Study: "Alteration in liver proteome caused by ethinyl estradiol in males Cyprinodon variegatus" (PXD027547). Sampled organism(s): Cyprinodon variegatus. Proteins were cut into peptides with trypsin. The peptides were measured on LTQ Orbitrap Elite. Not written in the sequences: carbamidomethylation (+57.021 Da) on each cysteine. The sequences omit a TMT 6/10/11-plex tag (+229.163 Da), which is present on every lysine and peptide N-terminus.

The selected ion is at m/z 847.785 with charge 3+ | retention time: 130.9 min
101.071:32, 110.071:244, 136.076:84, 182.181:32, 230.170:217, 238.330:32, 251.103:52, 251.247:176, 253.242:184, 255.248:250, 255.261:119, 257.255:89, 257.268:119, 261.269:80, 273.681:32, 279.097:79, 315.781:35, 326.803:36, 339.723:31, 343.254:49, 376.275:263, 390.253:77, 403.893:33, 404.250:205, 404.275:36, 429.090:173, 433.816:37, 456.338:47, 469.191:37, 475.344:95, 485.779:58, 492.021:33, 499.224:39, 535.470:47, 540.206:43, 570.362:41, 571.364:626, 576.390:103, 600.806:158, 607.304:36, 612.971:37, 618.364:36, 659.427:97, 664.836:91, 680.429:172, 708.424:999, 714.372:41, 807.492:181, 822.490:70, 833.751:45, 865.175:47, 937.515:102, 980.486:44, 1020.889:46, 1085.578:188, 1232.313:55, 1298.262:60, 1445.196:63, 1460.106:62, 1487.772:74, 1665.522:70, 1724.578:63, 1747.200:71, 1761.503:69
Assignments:
101.071: Q immonium
110.071: H immonium
136.076: Y immonium
230.170: cleaved tag
251.103: internal YD-CO
279.097: internal YD
343.254: b1
376.275: y1
404.250: b5^2
456.338: b2
475.344: y2
485.779: b6^2
571.364: b3
576.390: y3
600.806: b8^2
659.427: y4-CH4SO
664.836: b9^2
680.429: a4
708.424: b4
714.372: b10^2
807.492: b5
822.490: y5-CH4SO
937.515: y6-CH4SO
1085.578: b7
Leading candidate: LIDHVYDDQVIDYM[+15.9949]TVK
Match confidence: 99%
Theoretical neutral mass: 2540.3238 Da | Share of listed intensity explained: 61% | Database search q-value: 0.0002 | Neutral mass: 2540.333 Da | Order taken from the database: I11-M14